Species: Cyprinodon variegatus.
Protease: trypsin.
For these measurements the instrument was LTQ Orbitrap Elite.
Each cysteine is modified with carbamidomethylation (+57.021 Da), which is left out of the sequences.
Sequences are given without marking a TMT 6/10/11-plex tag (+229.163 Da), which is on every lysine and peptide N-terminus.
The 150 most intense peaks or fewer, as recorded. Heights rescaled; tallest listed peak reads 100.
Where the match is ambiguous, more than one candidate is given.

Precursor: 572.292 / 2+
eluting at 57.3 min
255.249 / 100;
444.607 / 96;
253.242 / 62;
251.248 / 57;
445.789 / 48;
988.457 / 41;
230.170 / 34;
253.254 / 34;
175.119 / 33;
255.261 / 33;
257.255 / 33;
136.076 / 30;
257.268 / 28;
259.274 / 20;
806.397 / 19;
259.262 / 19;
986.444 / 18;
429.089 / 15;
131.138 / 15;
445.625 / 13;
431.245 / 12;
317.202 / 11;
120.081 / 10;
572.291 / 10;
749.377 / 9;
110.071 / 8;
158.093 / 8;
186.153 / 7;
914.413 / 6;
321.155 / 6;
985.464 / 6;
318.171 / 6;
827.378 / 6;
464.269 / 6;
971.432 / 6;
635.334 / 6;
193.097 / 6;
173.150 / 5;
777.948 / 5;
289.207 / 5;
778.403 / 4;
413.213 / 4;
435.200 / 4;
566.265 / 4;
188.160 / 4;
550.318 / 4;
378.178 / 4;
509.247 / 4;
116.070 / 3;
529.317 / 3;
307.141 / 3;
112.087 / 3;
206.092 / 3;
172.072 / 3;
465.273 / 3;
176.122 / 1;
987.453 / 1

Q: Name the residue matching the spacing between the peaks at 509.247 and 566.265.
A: Peak-to-peak difference 57.018; matches glycine (G), residue mass 57.021.

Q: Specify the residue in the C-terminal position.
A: Residue: arginine (R).

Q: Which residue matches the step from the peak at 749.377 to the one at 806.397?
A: Between the peaks lies a gap of 57.020, matching glycine (G), for which the residue mass is 57.021.

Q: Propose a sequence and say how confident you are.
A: SNFGGGGYR [99%]

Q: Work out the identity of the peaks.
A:
230.170: tag ion
175.119: y1
136.076: imm(Y)
806.397: b7
131.138: tag reporter
431.245: b2
317.202: b1
120.081: imm(F)
572.291: precursor 2+
749.377: b6
158.093: y1-NH3
321.155: y2-NH3
827.378: y8
635.334: b4
289.207: a1
778.403: a7
435.200: y4-NH3
566.265: y6
550.318: a3
378.178: y3-NH3
509.247: y5
112.087: imm(R-NH3)
176.122: y1 iso1

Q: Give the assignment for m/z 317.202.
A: m/z 317.202 is identified as b1, representing the first residue (S), charge 1+.